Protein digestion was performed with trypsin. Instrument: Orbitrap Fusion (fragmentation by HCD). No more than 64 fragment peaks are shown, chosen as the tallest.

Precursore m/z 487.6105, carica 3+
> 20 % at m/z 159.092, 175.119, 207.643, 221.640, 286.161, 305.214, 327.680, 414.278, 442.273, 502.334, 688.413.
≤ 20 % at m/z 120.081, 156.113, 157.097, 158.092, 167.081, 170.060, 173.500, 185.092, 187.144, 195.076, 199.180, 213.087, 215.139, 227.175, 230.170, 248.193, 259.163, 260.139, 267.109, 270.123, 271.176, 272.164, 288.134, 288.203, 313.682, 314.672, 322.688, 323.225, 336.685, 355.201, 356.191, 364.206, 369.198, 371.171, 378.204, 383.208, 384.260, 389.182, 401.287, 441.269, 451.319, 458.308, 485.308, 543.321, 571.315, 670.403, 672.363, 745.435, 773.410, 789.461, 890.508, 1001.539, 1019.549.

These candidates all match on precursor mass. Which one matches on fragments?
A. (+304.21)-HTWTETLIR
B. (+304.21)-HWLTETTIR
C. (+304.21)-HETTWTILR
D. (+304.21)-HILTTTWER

Choose C, (+304.21)-HETTWTILR. Count the b and y ions that match: 9 for A, 5 for B, 15 for C and 4 for D.

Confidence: 0.99
Peak annotations: {"y1": 175.12, "y2": 288.20, "y3": 401.29, "y4": 502.33, "y5": 688.41, "y6": 789.46, "y7": 890.51, "y8": 1019.55, "b1": 442.27, "b1(2+)": 221.64, "b2": 571.32, "b2(2+)": 286.16, "b3": 672.36, "b3(2+)": 336.69, "b4": 773.41, "y1-NH3": 158.09, "y2-NH3": 271.18, "y3-NH3": 384.26, "y4-NH3": 485.31, "y5-H2O": 670.40, "y8-H2O": 1001.54, "b3-H2O(2+)": 327.68, "b4-H2O(2+)": 378.20, "a1": 414.28, "a2": 543.32, "TI-CO internal": 187.14, "IL-CO internal": 199.18, "TI internal": 215.14, "IL internal": 227.18, "TW-CO internal": 260.14, "TW-H2O internal": 270.12, "TW internal": 288.13, "TTW-H2O internal": 371.17, "TTW internal": 389.18, "Imm-W": 159.09, "tag ion": 305.21}